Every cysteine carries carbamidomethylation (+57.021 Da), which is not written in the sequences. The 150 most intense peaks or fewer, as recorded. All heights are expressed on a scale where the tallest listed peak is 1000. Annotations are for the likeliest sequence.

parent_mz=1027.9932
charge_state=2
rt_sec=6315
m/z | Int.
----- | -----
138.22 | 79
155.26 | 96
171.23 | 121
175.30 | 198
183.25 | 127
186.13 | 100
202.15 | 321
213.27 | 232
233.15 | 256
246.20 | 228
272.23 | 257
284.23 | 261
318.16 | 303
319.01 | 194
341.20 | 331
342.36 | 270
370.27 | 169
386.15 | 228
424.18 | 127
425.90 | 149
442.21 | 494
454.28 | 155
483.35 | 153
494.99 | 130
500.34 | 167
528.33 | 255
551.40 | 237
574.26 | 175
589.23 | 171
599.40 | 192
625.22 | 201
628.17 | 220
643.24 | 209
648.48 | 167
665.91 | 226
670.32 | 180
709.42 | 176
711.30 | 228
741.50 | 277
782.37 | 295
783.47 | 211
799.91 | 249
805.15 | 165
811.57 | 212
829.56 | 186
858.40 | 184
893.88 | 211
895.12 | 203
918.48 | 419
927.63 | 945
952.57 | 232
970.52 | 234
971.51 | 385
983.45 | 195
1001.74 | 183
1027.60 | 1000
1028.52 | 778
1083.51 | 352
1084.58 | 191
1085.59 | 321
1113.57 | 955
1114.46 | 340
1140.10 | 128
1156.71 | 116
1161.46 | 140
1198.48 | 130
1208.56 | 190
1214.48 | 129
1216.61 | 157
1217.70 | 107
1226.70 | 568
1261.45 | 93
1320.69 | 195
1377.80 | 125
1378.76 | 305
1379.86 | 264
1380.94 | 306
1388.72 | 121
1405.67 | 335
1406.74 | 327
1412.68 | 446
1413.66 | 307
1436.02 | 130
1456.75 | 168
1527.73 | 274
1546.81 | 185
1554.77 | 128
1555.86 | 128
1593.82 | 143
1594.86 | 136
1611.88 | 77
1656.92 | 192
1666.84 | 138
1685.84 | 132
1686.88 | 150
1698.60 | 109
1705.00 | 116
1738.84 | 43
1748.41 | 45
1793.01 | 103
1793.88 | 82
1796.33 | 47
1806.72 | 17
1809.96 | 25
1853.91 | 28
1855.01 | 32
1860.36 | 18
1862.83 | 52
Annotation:
284.23: y2
341.20: y3
454.28: y4
551.40: y5
711.30: y6
782.37: y7
1113.57: y10
1226.70: y11
1412.68: y12
1527.73: y13
1685.84: y15
1853.91: y17
927.63: y17(2+)
202.15: b2
370.27: b4
528.33: b6
643.24: b7
1738.84: y16-H2O
625.22: b7-H2O
500.34: a6
1114.46: y10+i
1413.66: y12+i
1855.01: y17+i
Candidate: SNPAGTDWISMIACPIGHK - 0.99
PTMs: only the fixed ones | Precursor error: +0.2 ppm | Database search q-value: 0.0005 | Observed mass: 2053.972 Da | Residues the ladder does not order: S1-N2, P3-A4, G5-T6, S10-I12, H18-K19

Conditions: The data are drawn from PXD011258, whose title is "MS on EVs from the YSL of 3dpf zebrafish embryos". Organism of origin: Danio rerio. Embryos dissociated with collagenase I; exosomes isolated from supernatant by ultracentrifugation; GFP-trap enrichment; nanoLC C18 100 min gradient on Orbitrap Fusion, HCD with ion trap MS2. Sample details: material: extracellular vesicles. Cleaved with trypsin. Measured on LTQ Orbitrap (HCD). Fragment m/z values are accurate only to about 0.5.